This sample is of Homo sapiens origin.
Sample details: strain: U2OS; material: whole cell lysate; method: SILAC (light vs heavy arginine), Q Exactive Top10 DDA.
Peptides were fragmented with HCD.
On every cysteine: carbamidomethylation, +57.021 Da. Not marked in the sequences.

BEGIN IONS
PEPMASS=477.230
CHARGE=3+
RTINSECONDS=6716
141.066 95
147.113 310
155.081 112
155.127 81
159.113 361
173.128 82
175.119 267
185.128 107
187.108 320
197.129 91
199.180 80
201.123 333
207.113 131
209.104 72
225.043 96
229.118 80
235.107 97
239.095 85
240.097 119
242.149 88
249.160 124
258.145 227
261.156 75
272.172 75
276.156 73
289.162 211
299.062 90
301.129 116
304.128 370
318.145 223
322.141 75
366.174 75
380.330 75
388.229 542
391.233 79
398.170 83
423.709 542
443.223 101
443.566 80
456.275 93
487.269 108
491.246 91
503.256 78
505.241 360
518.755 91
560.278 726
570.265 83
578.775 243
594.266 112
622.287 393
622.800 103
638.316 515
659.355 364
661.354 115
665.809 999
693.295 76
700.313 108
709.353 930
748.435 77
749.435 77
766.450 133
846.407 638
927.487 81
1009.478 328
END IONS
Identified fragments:
147.11	y1+
159.11	a2+
187.11	b2+
207.11	int SF-CO
209.10	int HA
235.11	int SF
258.15	y2-H2O+
276.16	y2+
301.13	int YH
304.13	int SSF-H2O
322.14	int SSF
398.17	int SFY
423.71	y8++
491.25	y5+
505.24	y9++
570.27	y10-NH3++
578.78	y10++
622.29	y11++
638.32	y6+
665.81	y12++
709.35	y7+
846.41	y8+
1009.48	y9+
First choice: VSSFYHAFSGAQ[+0.9840]K [99%]
Molecular formula: C66H92N16O20; Theoretical neutral mass: 1428.6674 Da; Intensity explained: 56%; Bonds covered: 10 of 12; Measured neutral mass: 1428.668 Da